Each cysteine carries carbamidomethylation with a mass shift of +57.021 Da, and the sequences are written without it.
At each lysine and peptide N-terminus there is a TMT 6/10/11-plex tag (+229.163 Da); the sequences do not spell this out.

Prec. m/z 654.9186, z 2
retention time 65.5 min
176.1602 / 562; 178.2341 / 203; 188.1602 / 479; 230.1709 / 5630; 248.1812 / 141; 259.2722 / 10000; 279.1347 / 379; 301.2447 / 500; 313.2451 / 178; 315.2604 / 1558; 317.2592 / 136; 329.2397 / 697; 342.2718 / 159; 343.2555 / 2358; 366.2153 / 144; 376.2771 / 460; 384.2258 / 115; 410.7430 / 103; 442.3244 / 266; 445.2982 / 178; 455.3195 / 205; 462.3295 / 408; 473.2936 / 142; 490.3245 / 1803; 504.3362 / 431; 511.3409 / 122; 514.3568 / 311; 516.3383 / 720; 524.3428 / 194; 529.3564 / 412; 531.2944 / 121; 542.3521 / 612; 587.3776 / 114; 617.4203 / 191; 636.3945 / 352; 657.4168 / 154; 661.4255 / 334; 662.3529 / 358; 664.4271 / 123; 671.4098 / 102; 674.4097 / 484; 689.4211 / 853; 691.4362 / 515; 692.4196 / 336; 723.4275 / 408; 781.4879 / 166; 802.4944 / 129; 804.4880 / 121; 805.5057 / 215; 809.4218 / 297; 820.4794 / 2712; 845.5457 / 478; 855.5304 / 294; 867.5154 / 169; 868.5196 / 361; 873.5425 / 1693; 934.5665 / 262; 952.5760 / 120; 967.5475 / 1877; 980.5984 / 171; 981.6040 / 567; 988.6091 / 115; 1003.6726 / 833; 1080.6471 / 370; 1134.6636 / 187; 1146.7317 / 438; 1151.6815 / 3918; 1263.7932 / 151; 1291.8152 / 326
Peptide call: VLSYIQK
Estimated probability: 90%
Other candidates: none
Elemental formula: C56[13C]8H107N11[15N]2O15 | Theoretical neutral mass: 1307.8219 Da | Precursor mass error: +0.6 ppm | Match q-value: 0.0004 | From protein: Putative aldehyde dehydrogenase DhaS (dhaS, O34660) | Residues: 351-357 | Order not shown by the fragments: none
Fragment annotation: 376.2771 y1 +K | 504.3362 y2 +Q | 617.4203 y3 +I | 867.5154 y5 +SY | 980.5984 y6 +L | 329.2397 b1 +V | 442.3244 b2 +L | 529.3564 b3 +S | 692.4196 b4 +Y | 805.5057 b5 +I | 511.3409 b3-H2O | 674.4097 b4-H2O | 301.2447 a1 | 664.4271 a4 | 230.1709 whole tag

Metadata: Source organism: Bacillus subtilis PY79. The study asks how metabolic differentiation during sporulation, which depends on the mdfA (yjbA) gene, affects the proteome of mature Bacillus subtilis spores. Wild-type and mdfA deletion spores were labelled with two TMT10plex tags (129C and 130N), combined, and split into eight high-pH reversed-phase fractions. Conditions of this sample: strain: PY79; material: mature spores; extract: high pH reversed-phase peptide fraction; fraction: 7. Digestion was done with trypsin. Run on Orbitrap Fusion.